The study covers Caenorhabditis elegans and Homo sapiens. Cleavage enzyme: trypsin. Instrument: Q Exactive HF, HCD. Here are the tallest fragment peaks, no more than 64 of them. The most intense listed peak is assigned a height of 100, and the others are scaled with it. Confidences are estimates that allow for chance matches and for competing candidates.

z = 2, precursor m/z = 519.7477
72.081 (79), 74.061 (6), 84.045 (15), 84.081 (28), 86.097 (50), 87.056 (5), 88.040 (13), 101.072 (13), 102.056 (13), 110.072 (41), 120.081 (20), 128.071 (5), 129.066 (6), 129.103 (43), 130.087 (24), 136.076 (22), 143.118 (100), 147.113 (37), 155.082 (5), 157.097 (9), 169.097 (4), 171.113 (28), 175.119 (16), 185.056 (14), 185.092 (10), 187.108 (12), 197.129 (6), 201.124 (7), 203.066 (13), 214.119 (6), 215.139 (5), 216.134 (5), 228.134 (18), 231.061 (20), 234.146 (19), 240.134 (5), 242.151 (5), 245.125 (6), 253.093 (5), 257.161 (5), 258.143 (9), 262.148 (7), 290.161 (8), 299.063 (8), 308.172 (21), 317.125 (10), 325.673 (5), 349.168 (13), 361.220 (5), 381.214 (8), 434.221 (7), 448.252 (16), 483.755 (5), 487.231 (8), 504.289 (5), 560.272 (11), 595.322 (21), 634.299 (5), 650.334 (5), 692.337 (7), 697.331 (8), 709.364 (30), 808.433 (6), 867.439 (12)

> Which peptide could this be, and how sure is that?
DDVNFSVSR (99%)

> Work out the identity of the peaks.
V immonium 72.08; y6 709.36; y5 595.32; F immonium 120.08; b2 231.06; y1 175.12; y4 448.25; a1 88.04; a2 203.07; y6-NH3 692.34; y2 262.15; y7 808.43; y2-NH3 245.13; y3 361.22; N immonium 87.06

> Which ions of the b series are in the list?
b2.

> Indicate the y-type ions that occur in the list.
y1, y2, y3, y4, y5, y6 and y7.

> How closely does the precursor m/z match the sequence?
The computed m/z is 519.7462; the error is therefore +2.9 ppm.

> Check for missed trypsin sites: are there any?
No.